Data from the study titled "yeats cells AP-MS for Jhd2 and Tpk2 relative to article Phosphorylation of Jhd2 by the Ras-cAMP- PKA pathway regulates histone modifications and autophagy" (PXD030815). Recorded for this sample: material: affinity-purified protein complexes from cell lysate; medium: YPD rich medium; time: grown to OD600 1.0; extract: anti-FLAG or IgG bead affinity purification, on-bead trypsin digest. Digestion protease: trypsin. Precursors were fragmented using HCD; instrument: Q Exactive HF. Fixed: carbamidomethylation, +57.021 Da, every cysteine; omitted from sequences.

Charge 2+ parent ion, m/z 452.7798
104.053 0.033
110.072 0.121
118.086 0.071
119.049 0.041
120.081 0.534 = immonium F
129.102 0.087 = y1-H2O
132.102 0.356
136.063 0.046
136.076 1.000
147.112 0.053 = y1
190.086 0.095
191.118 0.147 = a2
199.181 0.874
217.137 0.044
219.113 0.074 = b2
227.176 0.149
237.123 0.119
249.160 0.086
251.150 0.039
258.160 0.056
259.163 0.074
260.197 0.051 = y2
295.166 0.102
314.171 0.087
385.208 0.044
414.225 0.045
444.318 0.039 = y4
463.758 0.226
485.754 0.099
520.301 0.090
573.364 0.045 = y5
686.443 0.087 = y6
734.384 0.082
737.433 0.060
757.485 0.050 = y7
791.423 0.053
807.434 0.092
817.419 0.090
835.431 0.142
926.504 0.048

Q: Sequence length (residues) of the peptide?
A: Length: 8 residues.

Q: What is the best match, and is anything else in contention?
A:
- FAIEAIIK, probability 0.99